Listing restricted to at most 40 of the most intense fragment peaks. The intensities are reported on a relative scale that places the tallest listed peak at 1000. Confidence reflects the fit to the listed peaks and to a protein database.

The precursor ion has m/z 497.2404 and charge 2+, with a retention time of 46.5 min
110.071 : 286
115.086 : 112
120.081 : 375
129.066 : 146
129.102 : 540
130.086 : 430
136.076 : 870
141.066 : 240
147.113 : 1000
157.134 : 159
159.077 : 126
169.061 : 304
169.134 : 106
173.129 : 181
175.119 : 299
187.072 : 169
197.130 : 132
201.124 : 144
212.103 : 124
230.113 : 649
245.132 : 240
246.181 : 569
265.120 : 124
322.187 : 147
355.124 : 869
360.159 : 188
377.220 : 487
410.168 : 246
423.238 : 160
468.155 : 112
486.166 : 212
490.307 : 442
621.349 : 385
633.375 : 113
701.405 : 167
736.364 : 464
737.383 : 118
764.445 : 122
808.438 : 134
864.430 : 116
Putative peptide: EGADMLMVK
Confidence in the match: 99%
Mods: none | Elemental formula: C41H72N10O14S2 | Mass error: -0.8 ppm | Backbone bonds with an ion: 8 of 8 | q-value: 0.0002 | Species: Homo sapiens | Residues whose order the peaks leave open: none
Labelled peaks:
110.071 : 286 [n/a]
115.086 : 112 [n/a]
120.081 : 375 [n/a]
129.066 : 146 [int GA]
129.102 : 540 [y1-H2O]
130.086 : 430 [y1-NH3]
136.076 : 870 [n/a]
141.066 : 240 [n/a]
147.113 : 1000 [y1]
157.134 : 159 [n/a]
159.077 : 126 [a2]
169.061 : 304 [b2-H2O]
169.134 : 106 [n/a]
173.129 : 181 [n/a]
175.119 : 299 [n/a]
187.072 : 169 [b2]
197.130 : 132 [n/a]
201.124 : 144 [n/a]
212.103 : 124 [n/a]
230.113 : 649 [a3]
245.132 : 240 [int ML]
246.181 : 569 [y2]
265.120 : 124 [n/a]
322.187 : 147 [n/a]
355.124 : 869 [b4-H2O]
360.159 : 188 [int DML]
377.220 : 487 [y3]
410.168 : 246 [n/a]
423.238 : 160 [n/a]
468.155 : 112 [n/a]
486.166 : 212 [b5-H2O]
490.307 : 442 [y4]
621.349 : 385 [y5]
633.375 : 113 [n/a]
701.405 : 167 [n/a]
736.364 : 464 [y6]
737.383 : 118 [n/a]
764.445 : 122 [n/a]
808.438 : 134 [n/a]
864.430 : 116 [y8]

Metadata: Sample: Homo sapiens. The sample: material: laser-microdissected kidney biopsy tissue (FFPE); clinical group: idiopathic nephrotic syndrome. The proteins underwent trypsin digestion. Mass spectrometer Orbitrap Exploris 480, fragmentation HCD.